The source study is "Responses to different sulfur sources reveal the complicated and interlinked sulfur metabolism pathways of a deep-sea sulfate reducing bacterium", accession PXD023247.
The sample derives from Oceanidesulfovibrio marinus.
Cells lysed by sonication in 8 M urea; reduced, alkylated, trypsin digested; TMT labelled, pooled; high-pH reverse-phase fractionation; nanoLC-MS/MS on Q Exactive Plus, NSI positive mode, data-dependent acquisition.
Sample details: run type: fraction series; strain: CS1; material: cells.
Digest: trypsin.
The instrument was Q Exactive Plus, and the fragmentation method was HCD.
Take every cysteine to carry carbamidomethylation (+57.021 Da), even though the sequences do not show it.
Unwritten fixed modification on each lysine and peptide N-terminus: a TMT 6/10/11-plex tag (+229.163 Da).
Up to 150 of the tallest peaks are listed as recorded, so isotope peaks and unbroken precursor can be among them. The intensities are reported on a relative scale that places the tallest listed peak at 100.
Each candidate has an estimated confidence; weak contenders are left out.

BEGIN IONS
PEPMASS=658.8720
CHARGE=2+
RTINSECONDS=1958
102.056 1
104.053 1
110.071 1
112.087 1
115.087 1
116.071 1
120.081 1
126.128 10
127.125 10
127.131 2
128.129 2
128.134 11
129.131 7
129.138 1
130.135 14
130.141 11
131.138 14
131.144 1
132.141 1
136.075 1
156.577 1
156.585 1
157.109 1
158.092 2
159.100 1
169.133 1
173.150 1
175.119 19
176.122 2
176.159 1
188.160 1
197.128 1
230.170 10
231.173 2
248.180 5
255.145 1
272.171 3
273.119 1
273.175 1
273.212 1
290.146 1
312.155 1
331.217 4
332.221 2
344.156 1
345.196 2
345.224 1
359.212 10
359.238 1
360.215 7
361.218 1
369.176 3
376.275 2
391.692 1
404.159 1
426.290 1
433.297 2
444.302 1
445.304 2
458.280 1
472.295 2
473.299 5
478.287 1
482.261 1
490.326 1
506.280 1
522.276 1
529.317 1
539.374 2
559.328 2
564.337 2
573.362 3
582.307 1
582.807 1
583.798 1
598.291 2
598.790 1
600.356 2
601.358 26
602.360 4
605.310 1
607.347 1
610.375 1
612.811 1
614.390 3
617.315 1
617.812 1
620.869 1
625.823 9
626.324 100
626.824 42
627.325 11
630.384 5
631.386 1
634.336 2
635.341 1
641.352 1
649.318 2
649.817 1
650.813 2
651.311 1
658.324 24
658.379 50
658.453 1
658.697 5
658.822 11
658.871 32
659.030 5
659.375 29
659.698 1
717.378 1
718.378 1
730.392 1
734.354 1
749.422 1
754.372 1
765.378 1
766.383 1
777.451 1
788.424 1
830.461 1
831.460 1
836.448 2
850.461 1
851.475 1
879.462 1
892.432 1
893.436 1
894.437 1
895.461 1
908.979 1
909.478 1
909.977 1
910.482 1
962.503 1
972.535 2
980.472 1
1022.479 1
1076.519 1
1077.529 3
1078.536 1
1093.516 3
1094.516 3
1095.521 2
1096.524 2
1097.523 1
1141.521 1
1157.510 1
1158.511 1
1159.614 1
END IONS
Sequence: DLASGGLELGR
P(correct): 60%
Precursor neutral mass: 1315.729 Da
Marked peaks:
* 102.056 = imm E
* 112.087 = imm R-NH3
* 126.128 = reporter
* 127.125 = reporter
* 127.131 = reporter
* 128.129 = reporter
* 128.134 = reporter
* 129.131 = reporter
* 129.138 = reporter
* 130.135 = reporter
* 130.141 = reporter
* 131.138 = reporter
* 131.144 = reporter
* 132.141 = reporter M+1
* 157.109 = y1-H2O
* 158.092 = y1-NH3
* 175.119 = y1
* 176.122 = y1 M+1
* 230.170 = cleaved tag
* 231.173 = cleaved tag M+1
* 345.196 = b1
* 345.224 = y3
* 458.280 = b2
* 529.317 = b3
* 658.871 = parent²⁺
* 659.375 = parent²⁺ M+1
* 730.392 = b6
* 788.424 = y8
* 972.535 = b8